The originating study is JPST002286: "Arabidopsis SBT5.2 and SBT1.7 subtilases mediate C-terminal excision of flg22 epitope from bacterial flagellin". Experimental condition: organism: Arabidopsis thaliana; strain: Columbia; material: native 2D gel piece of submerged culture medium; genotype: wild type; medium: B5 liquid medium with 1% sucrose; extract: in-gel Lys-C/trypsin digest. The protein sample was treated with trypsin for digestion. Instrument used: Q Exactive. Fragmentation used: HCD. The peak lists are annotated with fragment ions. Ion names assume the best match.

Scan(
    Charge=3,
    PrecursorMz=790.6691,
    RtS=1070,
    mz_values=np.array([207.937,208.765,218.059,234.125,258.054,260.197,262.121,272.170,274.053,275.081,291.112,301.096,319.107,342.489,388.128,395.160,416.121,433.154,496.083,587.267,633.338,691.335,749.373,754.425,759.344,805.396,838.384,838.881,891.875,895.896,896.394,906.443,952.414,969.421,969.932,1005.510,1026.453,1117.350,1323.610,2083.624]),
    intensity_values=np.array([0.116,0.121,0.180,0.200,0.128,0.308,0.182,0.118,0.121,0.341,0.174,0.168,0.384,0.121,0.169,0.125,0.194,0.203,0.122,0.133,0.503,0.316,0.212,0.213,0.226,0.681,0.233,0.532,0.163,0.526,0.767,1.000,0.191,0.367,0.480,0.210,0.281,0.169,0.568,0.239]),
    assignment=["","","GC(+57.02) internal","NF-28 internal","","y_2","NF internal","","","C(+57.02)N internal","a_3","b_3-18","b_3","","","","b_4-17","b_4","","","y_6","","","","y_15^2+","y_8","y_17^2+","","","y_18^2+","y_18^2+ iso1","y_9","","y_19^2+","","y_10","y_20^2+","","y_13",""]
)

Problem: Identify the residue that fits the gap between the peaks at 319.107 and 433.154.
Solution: It works out to 114.047, which fits asparagine (N) (residue mass 114.043).

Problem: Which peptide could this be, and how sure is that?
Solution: TGC(+57.02)NFDASGHGTC(+57.02)VTGDC(+57.02)GGVLK (confidence 0.99)

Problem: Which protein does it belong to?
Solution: 1-acylglycerol-3-phosphate O-acyltransferase (AT9943_LOCUS5530, A0A7G2E653, Arabidopsis thaliana), residues 433 to 455 (not unique: other genes encoding it, 4).

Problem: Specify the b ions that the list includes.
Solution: b3 and b4.